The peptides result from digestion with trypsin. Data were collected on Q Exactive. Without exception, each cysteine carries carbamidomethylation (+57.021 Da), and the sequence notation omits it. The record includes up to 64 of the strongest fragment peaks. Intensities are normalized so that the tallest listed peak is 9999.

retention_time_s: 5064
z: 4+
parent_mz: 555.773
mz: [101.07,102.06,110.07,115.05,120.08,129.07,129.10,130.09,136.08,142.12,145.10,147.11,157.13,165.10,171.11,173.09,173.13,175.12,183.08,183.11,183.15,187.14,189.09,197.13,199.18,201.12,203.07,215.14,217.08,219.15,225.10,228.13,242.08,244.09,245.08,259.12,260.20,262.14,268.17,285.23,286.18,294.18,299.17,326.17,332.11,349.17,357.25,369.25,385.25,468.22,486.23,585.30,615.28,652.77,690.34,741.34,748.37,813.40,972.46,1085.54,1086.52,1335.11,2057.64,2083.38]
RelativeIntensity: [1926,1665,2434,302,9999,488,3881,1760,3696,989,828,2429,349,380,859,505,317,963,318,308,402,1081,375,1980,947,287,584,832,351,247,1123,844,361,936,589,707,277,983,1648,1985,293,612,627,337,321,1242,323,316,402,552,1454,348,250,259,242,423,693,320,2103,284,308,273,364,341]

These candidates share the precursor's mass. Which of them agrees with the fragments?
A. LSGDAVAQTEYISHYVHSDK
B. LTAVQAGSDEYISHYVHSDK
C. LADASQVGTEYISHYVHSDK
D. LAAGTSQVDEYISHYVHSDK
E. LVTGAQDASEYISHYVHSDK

It is B, LTAVQAGSDEYISHYVHSDK. b and y ion matches: 9 for A, 11 for B, 8 for C, 8 for D and 8 for E.

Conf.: confident
Fragment annotation: 147.11: y1, 262.14: y2, 349.17: y3, 486.23: y4, 585.30: y5, 748.37: y6, 1085.54: y9, 215.14: b2, 286.18: b3, 385.25: b4, 972.46: b10, 129.10: y1-H2O, 130.09: y1-NH3, 468.22: y4-H2O, 197.13: b2-H2O, 268.17: b3-H2O, 187.14: a2, 357.25: a4, 299.17: internal AVQ, 332.11: internal SDE, 101.07: Imm-Q, 102.06: Imm-E, 110.07: Imm-H, 136.08: Imm-Y